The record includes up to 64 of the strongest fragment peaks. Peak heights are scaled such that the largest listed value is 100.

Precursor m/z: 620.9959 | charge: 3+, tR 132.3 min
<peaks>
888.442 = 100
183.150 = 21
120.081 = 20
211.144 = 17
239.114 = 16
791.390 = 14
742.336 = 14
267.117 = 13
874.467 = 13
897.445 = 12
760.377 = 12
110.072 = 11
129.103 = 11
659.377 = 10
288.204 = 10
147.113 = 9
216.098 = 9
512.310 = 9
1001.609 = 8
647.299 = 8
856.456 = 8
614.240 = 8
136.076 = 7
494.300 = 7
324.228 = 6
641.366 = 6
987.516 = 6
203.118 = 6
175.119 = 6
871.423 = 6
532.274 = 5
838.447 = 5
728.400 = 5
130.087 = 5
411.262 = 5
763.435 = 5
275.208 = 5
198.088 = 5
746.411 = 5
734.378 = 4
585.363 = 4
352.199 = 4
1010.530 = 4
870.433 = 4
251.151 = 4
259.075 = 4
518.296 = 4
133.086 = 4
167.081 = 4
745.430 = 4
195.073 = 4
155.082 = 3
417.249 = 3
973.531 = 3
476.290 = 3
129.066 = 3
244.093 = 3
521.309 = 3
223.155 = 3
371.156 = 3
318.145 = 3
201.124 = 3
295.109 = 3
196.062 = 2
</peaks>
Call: PLLSTFSQVPGSENEKK, probability 99%
PTMs: none
Formula: C82H133N21O28
Monoisotopic mass: 1859.9629 Da
Error: +1.6 ppm
Source protein: THO complex subunit 1 (THOC1, Q96FV9)
Protein positions: 32-48
Protein's organism: Homo sapiens
Assigned peaks: {"888.442": "y(8)", "183.150": "a(2)", "120.081": "Imm-F", "211.144": "b(2)", "791.390": "y(7)", "874.467": "b(8)", "760.377": "y(14)-H2O(2+)", "129.103": "y(1)-H2O", "659.377": "b(6)", "147.113": "y(1)", "216.098": "internal-SQ", "512.310": "b(5)", "856.456": "b(8)-H2O", "614.240": "internal-PGSENE", "494.300": "b(5)-H2O", "324.228": "b(3)", "641.366": "b(6)-H2O", "987.516": "y(9)", "871.423": "y(8)-NH3", "728.400": "b(7)-H2O", "130.087": "y(1)-NH3", "411.262": "b(4)", "275.208": "y(2)", "198.088": "internal-SQ-H2O", "746.411": "b(7)", "734.378": "y(6)", "870.433": "y(8)-H2O", "518.296": "y(4)", "155.082": "internal-PG", "973.531": "b(9)", "244.093": "internal-EN", "371.156": "internal-PGSE", "201.124": "internal-LS"}
Probable co-eluting peptide: M[Oxidation]FYEEHLHLDDEIR (3+), giving y(1) 175.119, y(2) 288.204, b(2) 295.109, y(3) 417.249, y(4) 532.274, y(5) 647.299, y(7) 897.445, y(8) 1010.530

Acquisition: Sample from Homo sapiens. Sample details: strain: HEK293T; material: cells; method: Q Exactive, data-dependent MS/MS. The proteins underwent trypsin digestion. Precursors were fragmented using HCD.